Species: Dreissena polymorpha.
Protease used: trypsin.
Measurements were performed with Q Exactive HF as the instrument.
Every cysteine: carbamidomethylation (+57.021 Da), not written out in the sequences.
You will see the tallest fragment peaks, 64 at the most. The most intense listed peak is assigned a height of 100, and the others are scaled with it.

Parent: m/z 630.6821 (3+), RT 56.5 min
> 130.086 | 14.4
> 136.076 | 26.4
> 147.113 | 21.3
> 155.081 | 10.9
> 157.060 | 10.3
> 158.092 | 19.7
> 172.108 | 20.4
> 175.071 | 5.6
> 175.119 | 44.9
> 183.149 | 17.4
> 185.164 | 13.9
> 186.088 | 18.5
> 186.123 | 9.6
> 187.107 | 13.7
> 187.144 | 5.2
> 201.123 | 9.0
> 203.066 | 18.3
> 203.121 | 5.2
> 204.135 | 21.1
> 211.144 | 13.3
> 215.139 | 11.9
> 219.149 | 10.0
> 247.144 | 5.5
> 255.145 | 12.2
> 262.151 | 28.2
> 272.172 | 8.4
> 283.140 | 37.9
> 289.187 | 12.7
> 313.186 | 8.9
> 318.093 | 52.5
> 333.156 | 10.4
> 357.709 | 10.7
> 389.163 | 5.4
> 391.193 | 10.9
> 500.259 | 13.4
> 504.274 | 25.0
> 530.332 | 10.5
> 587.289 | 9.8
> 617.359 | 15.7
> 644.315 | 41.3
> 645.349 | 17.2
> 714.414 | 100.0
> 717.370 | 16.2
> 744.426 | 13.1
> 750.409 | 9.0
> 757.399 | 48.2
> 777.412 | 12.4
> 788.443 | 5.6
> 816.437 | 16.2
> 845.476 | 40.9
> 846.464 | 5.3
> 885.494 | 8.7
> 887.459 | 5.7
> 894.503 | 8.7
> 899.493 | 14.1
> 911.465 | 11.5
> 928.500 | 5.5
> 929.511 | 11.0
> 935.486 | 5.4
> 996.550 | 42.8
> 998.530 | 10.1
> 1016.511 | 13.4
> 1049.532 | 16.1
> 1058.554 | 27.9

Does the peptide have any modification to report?
No modifications to list.

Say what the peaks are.
y1+ +R (175.119), y2+ +S (262.151), y3+ +E (391.193), y4+ +L (504.274), y5+ +L (617.359), y6+ +P (714.414), y6++ (357.709), y8+ +GQ (899.493), y9+ +P (996.550), b8+ (894.503), y1-NH3+ (158.092), b7-H2O+ (777.412), internal-PGQ (283.140), Imm-Y (136.076)

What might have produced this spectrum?
TKYSTLTVPGQPLLESR (secure)
Apparently also in the isolation window: SDDVTVDAGLAAK/2 at m/z 631.32, with y1+ (147.113), b2+ (203.066), y3+ (289.187), b3+ (318.093), y6+ (530.332), y8+ (744.426), y9+ (845.476)